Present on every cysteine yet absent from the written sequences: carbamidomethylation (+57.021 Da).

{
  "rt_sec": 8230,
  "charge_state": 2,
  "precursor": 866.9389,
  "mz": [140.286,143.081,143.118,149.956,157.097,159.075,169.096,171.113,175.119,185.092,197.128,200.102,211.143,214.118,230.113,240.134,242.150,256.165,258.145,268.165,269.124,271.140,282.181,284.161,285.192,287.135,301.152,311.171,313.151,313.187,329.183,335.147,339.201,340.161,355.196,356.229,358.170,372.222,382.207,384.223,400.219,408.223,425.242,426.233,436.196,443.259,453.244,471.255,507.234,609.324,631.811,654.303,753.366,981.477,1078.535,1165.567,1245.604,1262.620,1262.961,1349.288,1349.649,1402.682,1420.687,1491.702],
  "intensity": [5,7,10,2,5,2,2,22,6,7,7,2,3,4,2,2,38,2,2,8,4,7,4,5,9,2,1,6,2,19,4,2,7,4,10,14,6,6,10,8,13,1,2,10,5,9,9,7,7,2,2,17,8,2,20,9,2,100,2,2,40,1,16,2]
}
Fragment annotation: internal AA at 143.081, a2 at 143.118, internal SP-28 at 157.097, internal AS at 159.075, b2 at 171.113, y1 at 175.119, internal SP at 185.092, internal AAA at 214.118, internal AAS at 230.113, b3 at 242.150, internal LAA at 256.165, a4 at 285.192, internal AAAS at 301.152, b4 at 313.187, y2 at 335.147, a5 at 356.229, b5 at 384.223, internal PDLV at 425.242, y3 at 436.196, a6 at 443.259, b6-18 at 453.244, b6 at 471.255, y4 at 507.234, internal PSPDLV at 609.324, y11^2+ at 631.811, y5 at 654.303, y6 at 753.366, y8 at 981.477, y9 at 1078.535, y10 at 1165.567, y11 at 1262.620, y12 at 1349.649, y13-18 at 1402.682, y13 at 1420.687
Suggested sequence: GLAAASPSPDLVFATCR
Match probability: 99%
Chemical formula: C75H121N21O24S
Calculated mass: 1731.8614 Da
Bonds covered: 14 of 16
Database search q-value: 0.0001
Protein: C-factor (LOC100224487, A0A674HN58)
Position in protein: 131-147
Protein's organism: Taeniopygia guttata
Residues the ladder does not order: G1-L2, D10-L11

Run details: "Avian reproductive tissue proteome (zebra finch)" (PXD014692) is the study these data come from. The sample comes from Taeniopygia guttata. Sample details: run type: fraction series; extract: RIPA buffer protein extract, SDS-PAGE in-gel tryptic digest. Protease for the digest: trypsin. Note that the data were acquired on Q Exactive with HCD fragmentation.